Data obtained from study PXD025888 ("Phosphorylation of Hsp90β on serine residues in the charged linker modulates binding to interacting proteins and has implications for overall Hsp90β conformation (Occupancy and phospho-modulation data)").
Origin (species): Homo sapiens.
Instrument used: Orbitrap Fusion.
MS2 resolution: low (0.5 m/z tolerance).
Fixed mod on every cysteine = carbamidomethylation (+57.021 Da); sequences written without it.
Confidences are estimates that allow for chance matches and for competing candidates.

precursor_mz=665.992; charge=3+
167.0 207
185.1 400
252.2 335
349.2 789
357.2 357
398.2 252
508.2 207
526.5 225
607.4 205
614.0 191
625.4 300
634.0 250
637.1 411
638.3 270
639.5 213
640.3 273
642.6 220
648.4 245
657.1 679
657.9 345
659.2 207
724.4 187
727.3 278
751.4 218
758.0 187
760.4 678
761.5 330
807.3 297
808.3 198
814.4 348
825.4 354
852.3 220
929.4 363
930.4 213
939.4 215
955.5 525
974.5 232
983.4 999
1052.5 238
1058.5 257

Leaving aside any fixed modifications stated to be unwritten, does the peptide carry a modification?
Yes; a heavy SILAC label on K1 and a heavy SILAC label on R18.

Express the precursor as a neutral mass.
The expression (m/z − 1.00728) × 3 evaluates to 1994.954 Da.

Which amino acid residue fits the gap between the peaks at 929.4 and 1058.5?
Gap 129.1: glutamate (E), residue mass 129.0.

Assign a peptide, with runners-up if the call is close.
K(+8.01)IEESETIEDSSNQAAAR(+10.01) (0.99)

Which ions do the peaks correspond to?
637.1 y12++; 185.1 y1; 929.4 y9; 825.4 b7; 814.4 y8; 807.3 b7-H2O; 727.3 y7; 640.3 y6; 1058.5 y10; 398.2 y4; 508.2 b4; 167.0 y1-H2O; 724.4 b6

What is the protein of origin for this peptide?
Oxidation resistance protein 1 (OXR1, Q8N573), residues 633 to 650.

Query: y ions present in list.
y1, y4, y6, y7, y8, y9, y10 and y12.